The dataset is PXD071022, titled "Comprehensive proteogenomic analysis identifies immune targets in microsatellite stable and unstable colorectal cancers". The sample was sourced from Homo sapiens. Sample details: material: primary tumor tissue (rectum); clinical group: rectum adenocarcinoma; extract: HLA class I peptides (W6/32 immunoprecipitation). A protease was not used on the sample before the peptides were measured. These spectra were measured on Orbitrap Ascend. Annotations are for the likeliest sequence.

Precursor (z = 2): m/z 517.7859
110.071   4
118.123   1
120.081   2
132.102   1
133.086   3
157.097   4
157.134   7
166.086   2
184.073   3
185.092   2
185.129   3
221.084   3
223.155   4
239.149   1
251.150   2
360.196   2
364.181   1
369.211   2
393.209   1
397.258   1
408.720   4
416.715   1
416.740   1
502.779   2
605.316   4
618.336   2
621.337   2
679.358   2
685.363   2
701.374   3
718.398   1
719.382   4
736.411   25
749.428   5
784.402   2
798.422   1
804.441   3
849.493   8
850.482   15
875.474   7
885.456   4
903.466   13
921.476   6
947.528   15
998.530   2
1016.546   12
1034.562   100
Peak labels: prec at 1034.562, y7 at 850.482, y8 at 947.528, b8 at 903.466, a8 at 875.474, y6 at 749.428, a2 at 157.097, b8-H2O at 885.456, y2-H2O at 185.129, b2 at 185.092, b6 at 685.363, y5 at 621.337, imm F at 120.081, y1 at 132.102, b7 2+ at 416.715, y7-H2O 2+ at 416.740
Peptide: SPTKRDFAL [secure, 99%]
Modifications: none
Molecular formula: C46H75N13O14
Bonds covered: 7 of 8
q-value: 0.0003
Protein's organism: Homo sapiens